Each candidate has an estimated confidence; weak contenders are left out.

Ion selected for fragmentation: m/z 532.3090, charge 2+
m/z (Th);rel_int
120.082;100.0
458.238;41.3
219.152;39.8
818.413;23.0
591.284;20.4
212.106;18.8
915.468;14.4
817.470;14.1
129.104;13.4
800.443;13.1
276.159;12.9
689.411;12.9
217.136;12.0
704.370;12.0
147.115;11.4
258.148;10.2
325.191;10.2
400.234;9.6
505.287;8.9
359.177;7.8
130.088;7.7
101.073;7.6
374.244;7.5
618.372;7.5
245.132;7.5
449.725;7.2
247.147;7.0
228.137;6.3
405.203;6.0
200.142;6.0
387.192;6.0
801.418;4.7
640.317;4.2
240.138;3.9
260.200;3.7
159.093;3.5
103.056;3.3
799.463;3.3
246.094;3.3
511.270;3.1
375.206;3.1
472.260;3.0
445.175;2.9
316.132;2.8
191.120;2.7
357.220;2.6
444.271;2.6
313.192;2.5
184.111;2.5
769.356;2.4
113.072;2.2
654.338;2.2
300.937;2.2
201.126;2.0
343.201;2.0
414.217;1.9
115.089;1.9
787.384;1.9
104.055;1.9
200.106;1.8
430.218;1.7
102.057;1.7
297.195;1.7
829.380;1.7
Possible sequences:
- FVQALMNLK (prob. 0.99)
Modifications: none | Molecular formula: C49H82N12O12S | Explained intensity: 50% | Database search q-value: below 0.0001 | Stretches of unproven order: F1-V2
Assignments: 120.082 (immonium F); 219.152 (a2); 817.470 (y7); 129.104 (y1-H2O); 800.443 (y7-NH3); 689.411 (y6); 147.115 (y1); 505.287 (y4); 130.088 (y1-NH3); 101.073 (immonium Q); 374.244 (y3); 618.372 (y5); 247.147 (b2); 228.137 (int VQ); 200.142 (int VQ-CO); 260.200 (y2); 246.094 (int MN); 375.206 (b3); 357.220 (y3-NH3); 313.192 (int QAL); 787.384 (b7-NH3); 104.055 (immonium M); 200.106 (int QA); 430.218 (int ALMN)
Another precursor seems to contribute: FPNIWEEK [z=2] - 245.132 (b2); 276.159 (y2); 359.177 (b3); 405.203 (y3); 472.260 (b4); 591.284 (y4); 704.370 (y5); 818.413 (y6); 915.468 (y7)

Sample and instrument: Recorded for this sample: material: bacterial cells; medium: meat simulation medium; time: exponential growth phase. Proteolytic enzyme: trypsin. Acquisition details: instrument Q Exactive HF-X, fragmentation HCD.